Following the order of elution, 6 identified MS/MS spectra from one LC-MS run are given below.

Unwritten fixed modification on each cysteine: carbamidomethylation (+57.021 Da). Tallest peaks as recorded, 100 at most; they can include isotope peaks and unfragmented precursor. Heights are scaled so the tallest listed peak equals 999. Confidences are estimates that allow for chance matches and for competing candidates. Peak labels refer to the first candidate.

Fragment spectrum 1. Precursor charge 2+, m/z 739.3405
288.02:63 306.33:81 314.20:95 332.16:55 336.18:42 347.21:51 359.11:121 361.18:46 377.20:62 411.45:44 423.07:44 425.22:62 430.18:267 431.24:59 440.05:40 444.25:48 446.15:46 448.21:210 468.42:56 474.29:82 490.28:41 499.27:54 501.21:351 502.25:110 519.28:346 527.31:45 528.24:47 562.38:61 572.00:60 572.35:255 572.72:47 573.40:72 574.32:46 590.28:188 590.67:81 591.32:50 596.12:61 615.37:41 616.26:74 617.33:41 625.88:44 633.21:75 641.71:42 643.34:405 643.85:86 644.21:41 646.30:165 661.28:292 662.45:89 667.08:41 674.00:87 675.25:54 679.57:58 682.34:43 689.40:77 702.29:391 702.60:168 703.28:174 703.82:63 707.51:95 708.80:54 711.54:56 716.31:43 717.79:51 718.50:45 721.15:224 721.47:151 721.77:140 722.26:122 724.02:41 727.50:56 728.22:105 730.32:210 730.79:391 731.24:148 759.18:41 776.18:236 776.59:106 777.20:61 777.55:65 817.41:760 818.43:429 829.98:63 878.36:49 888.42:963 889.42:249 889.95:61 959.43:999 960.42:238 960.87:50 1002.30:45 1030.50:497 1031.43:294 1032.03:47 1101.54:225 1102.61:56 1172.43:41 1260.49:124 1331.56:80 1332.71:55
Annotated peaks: 347.21 (y3); 359.11 (b4-H2O); 377.20 (b4); 430.18 (b5-H2O); 448.21 (b5); 501.21 (b6-H2O); 502.25 (b6-H2O isotope); 519.28 (b6); 572.35 (b7-H2O); 590.28 (b7); 643.34 (b8-H2O); 661.28 (b8); 662.45 (b8 isotope); 702.29 (y6); 730.79 (parent-H2O^2+); 817.41 (y7); 818.43 (y7 isotope); 888.42 (y8); 889.42 (y8 isotope); 959.43 (y9); 960.42 (y9 isotope); 1030.50 (y10); 1031.43 (y10 isotope); 1101.54 (y11); 1102.61 (y11 isotope); 1260.49 (b13); 1331.56 (b14); 1332.71 (b14 isotope)
Plausible peptides:
#1 FGTAAAAADPEEEAK, 0.99
PTMs: none | Calculated mass: 1476.6733 Da | Matched intensity: 62% | Bond coverage: 9 of 14 | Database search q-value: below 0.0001

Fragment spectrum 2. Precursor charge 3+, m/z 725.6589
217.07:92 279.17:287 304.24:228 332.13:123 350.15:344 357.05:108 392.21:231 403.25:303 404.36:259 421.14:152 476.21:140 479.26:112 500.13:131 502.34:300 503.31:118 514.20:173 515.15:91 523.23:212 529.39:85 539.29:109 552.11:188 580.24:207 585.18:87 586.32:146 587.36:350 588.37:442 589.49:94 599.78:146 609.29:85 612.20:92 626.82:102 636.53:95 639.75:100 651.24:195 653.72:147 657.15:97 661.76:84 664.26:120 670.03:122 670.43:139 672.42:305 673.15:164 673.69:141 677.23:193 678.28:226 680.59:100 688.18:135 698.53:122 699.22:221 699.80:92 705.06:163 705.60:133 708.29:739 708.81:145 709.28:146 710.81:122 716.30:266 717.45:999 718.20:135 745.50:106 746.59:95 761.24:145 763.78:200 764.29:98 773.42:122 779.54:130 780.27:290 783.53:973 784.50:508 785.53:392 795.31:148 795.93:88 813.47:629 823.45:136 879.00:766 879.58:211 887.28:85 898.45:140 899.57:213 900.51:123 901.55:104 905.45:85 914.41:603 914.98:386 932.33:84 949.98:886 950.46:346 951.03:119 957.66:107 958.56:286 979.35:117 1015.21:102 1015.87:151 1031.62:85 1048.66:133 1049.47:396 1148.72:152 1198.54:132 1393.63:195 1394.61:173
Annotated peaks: 514.20 (b7); 585.18 (b8); 587.36 (y5); 673.15 (y12^2+); 716.30 (b9); 745.50 (b16^2+); 783.53 (y7); 784.50 (y7 isotope); 795.93 (y14^2+); 898.45 (y8); 932.33 (b11); 1015.21 (b21^2+)
Plausible peptides:
#1 AAAGGDAAMDTDETDPVPEITK, 0.90
PTMs: none | Calculated mass: 2173.9685 Da | Matched intensity: 14% | Bond coverage: 10 of 21 | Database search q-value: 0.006

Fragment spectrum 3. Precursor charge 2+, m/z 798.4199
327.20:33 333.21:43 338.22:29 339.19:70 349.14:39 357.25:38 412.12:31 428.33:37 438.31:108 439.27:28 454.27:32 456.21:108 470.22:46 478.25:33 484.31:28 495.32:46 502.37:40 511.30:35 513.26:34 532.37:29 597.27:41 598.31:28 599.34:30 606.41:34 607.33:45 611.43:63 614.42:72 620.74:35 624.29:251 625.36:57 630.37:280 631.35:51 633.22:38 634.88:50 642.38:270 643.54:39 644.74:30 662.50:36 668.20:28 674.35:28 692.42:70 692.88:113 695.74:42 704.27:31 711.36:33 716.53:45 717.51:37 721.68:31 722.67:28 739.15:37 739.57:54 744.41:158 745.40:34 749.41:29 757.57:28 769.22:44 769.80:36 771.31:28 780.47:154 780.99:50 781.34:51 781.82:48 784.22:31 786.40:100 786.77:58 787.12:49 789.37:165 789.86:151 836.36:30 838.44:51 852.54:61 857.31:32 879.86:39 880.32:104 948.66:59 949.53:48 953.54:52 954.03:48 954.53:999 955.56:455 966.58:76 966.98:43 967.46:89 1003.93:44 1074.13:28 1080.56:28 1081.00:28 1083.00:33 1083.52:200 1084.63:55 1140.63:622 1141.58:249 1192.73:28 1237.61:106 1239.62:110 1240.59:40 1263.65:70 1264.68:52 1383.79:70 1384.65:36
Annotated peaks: 333.21 (y2); 339.19 (b4-H2O); 357.25 (b4); 428.33 (a5); 438.31 (b5-H2O); 439.27 (b5-H2O isotope); 456.21 (b5); 495.32 (b6-H2O); 513.26 (b6); 614.42 (a7); 624.29 (b7-H2O); 625.36 (b7-H2O isotope); 630.37 (y5); 631.35 (y5 isotope); 642.38 (b7); 643.54 (b7 isotope); 739.57 (b8); 744.41 (y6); 745.40 (y6 isotope); 789.37 (parent-H2O^2+); 852.54 (b9); 954.53 (y8); 955.56 (y8 isotope); 966.58 (b10); 1083.52 (y9); 1084.63 (y9 isotope); 1140.63 (y10); 1141.58 (y10 isotope); 1192.73 (b12); 1239.62 (y11); 1240.59 (y11 isotope); 1263.65 (b13); 1264.68 (b13 isotope); 1383.79 (y13); 1384.65 (y13 isotope)
Plausible peptides:
#1 VLGSVGEPINPEAWK, 0.99
PTMs: none | Calculated mass: 1594.8355 Da | Matched intensity: 62% | Bond coverage: 10 of 14 | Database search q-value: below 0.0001

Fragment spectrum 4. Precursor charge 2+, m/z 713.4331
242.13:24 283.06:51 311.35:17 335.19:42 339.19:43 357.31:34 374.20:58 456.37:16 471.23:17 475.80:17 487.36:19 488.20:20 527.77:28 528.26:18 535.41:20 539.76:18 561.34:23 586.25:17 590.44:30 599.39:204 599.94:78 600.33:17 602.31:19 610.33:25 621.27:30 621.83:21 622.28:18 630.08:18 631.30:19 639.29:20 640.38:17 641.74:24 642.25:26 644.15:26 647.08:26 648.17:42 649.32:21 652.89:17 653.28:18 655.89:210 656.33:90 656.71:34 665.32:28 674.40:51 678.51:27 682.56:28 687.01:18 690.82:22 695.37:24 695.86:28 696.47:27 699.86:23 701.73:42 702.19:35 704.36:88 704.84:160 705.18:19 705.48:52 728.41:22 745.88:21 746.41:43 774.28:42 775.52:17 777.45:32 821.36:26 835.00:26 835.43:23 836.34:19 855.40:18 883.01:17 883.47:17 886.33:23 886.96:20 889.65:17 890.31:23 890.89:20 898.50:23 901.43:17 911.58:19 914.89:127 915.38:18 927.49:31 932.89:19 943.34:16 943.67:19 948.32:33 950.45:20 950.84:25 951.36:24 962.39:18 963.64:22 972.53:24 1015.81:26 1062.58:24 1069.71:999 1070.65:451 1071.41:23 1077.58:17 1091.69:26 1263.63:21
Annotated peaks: 335.19 (y3); 339.19 (b3-H2O); 357.31 (b3); 561.34 (y5); 599.39 (y11^2+); 621.27 (b6-H2O); 655.89 (y12^2+); 674.40 (y6); 704.36 (parent-H2O^2+); 972.53 (y9); 1069.71 (y10); 1070.65 (y10 isotope); 1091.69 (b10)
Plausible peptides:
#1 DLKPANILLLTSK, 0.99
PTMs: none | Calculated mass: 1424.8603 Da | Matched intensity: 48% | Bond coverage: 7 of 12 | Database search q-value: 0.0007

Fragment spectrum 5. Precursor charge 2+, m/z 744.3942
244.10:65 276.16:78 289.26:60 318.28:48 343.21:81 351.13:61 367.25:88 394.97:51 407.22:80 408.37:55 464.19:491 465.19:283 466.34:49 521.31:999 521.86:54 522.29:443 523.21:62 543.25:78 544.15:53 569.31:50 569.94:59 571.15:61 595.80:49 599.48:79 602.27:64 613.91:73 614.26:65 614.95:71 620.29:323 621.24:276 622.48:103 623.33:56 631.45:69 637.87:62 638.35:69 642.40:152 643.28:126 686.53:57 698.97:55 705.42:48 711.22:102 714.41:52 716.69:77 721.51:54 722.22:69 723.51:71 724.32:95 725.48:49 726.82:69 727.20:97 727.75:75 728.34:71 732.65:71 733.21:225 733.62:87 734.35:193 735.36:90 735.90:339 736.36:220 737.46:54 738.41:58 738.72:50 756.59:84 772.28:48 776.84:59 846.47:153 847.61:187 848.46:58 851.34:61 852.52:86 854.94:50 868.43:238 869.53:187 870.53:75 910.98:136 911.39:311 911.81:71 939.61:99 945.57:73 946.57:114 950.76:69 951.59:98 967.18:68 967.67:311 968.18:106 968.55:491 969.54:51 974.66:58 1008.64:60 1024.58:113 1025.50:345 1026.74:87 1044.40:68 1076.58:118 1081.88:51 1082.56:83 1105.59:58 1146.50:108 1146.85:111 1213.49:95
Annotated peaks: 244.10 (b2); 276.16 (y2); 343.21 (b3); 367.25 (y7^2+); 407.22 (y3); 464.19 (y4); 521.31 (y5); 543.25 (b5); 602.27 (y6-H2O); 614.26 (a6); 620.29 (y6); 642.40 (b6); 738.41 (b7-NH3); 846.47 (y8); 851.34 (b8-NH3); 868.43 (b8); 945.57 (y9); 967.67 (b9); 1024.58 (b10)
Plausible peptides:
#1 NEVAEVILVGGMTR, 0.99
PTMs: none | Calculated mass: 1486.7814 Da | Matched intensity: 30% | Bond coverage: 10 of 13 | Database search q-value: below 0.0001

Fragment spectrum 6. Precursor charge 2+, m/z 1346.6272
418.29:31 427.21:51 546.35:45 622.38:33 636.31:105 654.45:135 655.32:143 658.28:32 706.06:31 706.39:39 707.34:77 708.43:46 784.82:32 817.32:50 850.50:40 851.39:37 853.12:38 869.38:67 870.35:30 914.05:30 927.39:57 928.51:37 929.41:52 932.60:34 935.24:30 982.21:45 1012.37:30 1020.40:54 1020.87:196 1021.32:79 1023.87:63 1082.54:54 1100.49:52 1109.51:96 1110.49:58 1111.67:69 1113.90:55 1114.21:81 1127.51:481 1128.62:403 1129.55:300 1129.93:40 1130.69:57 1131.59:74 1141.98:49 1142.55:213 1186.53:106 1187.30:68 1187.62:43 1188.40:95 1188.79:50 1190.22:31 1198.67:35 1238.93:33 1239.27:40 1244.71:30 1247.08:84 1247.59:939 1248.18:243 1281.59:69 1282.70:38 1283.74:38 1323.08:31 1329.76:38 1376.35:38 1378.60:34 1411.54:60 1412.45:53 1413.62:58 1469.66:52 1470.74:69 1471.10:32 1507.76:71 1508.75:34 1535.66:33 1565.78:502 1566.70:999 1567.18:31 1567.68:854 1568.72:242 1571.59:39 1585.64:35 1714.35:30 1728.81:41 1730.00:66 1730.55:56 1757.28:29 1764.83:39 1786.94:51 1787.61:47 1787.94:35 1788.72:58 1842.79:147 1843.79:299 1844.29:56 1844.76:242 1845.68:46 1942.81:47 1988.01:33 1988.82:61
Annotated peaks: 418.29 (y4); 546.35 (y6); 636.31 (b6-H2O); 654.45 (b6); 706.39 (y7); 850.50 (b8); 869.38 (y8); 870.35 (y8 isotope); 1109.51 (b11-H2O); 1110.49 (b11-H2O isotope); 1127.51 (b11); 1128.62 (b11 isotope); 1129.55 (y10); 1186.53 (y11); 1565.78 (y15); 1728.81 (y16); 1842.79 (y18)
Plausible peptides:
#1 VTPLGWPVGGYPGPQGPYYCGAGADR, 0.99
PTMs: only the fixed ones | Calculated mass: 2691.2540 Da | Matched intensity: 25% | Bond coverage: 10 of 25 | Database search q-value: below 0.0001

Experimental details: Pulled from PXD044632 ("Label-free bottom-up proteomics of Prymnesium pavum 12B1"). The sample derives from Prymnesium parvum. Experimental condition: strain: 12B1; material: lyophilized cell pellet; extract: tryptic peptides (urea/SDS lysate). enzyme=trypsin. Fragmentation by CID; spectra measured on Orbitrap Fusion. Fragment tolerance: 0.5 m/z.